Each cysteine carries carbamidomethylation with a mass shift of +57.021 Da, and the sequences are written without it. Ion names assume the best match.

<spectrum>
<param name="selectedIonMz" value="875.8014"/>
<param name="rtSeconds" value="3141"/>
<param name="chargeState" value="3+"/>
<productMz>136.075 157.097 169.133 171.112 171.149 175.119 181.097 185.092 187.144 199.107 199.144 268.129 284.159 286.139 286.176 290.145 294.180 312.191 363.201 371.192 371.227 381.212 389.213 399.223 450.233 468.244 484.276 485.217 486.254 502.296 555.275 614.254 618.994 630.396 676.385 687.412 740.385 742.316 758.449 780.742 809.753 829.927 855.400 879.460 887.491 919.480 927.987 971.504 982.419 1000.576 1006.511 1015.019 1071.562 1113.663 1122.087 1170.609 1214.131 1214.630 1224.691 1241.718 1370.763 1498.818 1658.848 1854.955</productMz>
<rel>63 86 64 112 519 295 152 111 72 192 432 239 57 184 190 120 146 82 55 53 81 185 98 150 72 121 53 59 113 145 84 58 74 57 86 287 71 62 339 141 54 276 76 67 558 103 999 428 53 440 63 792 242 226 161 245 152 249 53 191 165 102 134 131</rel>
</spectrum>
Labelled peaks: 157.097: int(SP-CO) | 171.112: int(PT-CO) | 171.149: a2 | 175.119: y1 | 181.097: int(PT-H2O) | 185.092: int(SP) | 199.107: int(PT) | 199.144: b2 | 268.129: int(SPT-H2O) | 284.159: int(VSP) | 286.139: int(SPT) | 286.176: b3 | 290.145: y2 | 294.180: int(PTI-H2O) | 312.191: int(PTI) | 371.192: int(EQL) | 389.213: y3 | 399.223: int(SPTI) | 484.276: b5 | 485.217: int(PVCQ) | 486.254: int(PTISS) | 502.296: y4 | 614.254: int(PVCQE) | 630.396: y5 | 687.412: y6 | 742.316: int(PVCQEQ) | 758.449: y7 | 780.742: y21^3 | 809.753: y22^3 | 829.927: y14^2 | 879.460: y15^2 | 887.491: y8 | 919.480: y16-NH3^2 | 927.987: y16^2 | 971.504: y17^2 | 1000.576: y9 | 1006.511: y18-NH3^2 | 1015.019: y18^2 | 1071.562: y19^2 | 1113.663: y10 | 1122.087: y20^2 | 1170.609: y21^2 | 1214.131: y22^2 | 1214.630: y22^2 M+1 | 1224.691: y11-NH3 | 1241.718: y11 | 1370.763: y12 | 1498.818: y13 | 1658.848: y14 | 1854.955: y16
Shortlist:
* VVSPTISSPVCQEQLIEAGKLVDR (firm, 99%)
Modified residues: only the fixed ones
Molecular formula: C113H193N31O38S
Theoretical neutral mass: 2624.3844 Da
Precursor error: -0.8 ppm
Explained intensity: 90%
Cleavages seen: 22 of 23
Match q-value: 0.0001
From protein: Talin-2 (TLN2, Q9Y4G6)
Residues: 725-748
Species: Homo sapiens
Observed mass: 2624.382 Da
Order taken from the database: none

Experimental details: Organism: Homo sapiens. Conditions of this sample: material: right atrium biopsy; clinical group: mitral valve regurgitation; fraction: 12. Enzymatic digestion was performed using trypsin. Peptides were fragmented with HCD and the spectra were recorded on Q Exactive.